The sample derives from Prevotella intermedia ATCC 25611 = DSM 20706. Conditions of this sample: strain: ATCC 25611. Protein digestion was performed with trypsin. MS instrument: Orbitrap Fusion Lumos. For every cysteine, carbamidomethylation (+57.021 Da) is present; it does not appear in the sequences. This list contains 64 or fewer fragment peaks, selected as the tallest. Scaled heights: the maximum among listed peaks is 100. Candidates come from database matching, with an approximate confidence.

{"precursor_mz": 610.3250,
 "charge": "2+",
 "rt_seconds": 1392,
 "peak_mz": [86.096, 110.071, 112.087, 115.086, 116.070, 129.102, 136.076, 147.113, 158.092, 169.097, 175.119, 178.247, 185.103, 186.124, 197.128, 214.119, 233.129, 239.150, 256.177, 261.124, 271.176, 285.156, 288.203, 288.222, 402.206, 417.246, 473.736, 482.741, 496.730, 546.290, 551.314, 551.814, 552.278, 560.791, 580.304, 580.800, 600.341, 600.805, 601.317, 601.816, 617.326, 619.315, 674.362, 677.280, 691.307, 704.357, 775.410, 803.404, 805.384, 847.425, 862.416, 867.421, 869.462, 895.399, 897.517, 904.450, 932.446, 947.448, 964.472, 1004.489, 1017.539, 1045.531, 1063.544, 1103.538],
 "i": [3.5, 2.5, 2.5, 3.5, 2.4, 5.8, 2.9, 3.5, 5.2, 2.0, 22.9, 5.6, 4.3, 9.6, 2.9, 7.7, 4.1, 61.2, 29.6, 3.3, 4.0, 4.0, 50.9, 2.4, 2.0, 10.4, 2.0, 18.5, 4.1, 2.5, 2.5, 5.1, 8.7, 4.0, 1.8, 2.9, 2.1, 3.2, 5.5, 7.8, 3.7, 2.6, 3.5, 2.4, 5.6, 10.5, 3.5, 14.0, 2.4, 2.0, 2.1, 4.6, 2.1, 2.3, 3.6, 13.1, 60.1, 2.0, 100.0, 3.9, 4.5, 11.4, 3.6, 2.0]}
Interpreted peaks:
175.119	y1
288.203	y2
417.246	y3
546.290	y4
617.326	y5
704.357	y6
867.421	y7
964.472	y8
482.741	y8 2+
560.791	y9 2+
256.177	b2
674.362	b6
803.404	b7
402.206	b7 2+
932.446	b8
1045.531	b9
158.092	y1-NH3
271.176	y2-NH3
947.448	y8-NH3
473.736	y8-H2O 2+
1103.538	y9-NH3
552.278	y9-NH3 2+
239.150	b2-NH3
775.410	a7
904.450	a8
1017.539	a9
601.317	parent-H2O 2+
601.816	parent-NH3 2+
233.129	int PY-CO
261.124	int PY
677.280	int PYSAEE
86.096	L/I immonium
112.087	R-NH3 immonium
136.076	Y immonium
ID: VRPYSAEELR
Confidence: very strong
Modified residues: none
Elemental formula: C53H86N16O17
Monoisotopic mass: 1218.6357 Da
Bond coverage: 9 of 9
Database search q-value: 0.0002
Precursor neutral mass: 1218.635 Da
Stretches of unproven order: none